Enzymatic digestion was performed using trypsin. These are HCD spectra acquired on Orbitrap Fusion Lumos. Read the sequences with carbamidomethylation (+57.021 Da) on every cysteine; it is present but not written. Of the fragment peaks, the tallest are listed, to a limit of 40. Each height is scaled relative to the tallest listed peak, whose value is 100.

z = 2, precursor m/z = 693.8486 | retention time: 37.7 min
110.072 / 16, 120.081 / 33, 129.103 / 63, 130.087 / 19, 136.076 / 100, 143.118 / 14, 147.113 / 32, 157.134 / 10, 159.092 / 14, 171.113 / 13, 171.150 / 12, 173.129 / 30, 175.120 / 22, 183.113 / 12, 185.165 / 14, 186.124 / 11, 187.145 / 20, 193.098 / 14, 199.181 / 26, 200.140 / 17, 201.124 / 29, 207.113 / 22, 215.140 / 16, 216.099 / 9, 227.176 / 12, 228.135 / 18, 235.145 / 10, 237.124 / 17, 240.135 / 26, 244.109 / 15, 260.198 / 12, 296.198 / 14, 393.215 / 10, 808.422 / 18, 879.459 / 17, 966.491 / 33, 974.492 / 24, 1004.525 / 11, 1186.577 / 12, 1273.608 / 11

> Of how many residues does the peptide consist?
Number of residues: 13.

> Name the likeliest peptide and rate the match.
{"ISGYSATNGFEIK": "very strong, 99%"}

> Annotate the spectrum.
  120.081 immonium F
  129.103 y1-H2O+
  130.087 y1-NH3+
  136.076 immonium Y
  147.113 y1+
  173.129 a2+
  183.113 b2-H2O+
  201.124 b2+
  216.099 int TN
  240.135 b3-H2O+
  260.198 y2+
  808.422 y7+
  879.459 y8+
  966.491 y9+
  1186.577 y11+
  1273.608 y12+

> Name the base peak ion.
m/z 136.076 represents immonium Y, namely the immonium ion of tyrosine.

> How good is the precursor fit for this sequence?
Computed m/z 693.8486, giving 0.0 ppm error.

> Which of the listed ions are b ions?
b2.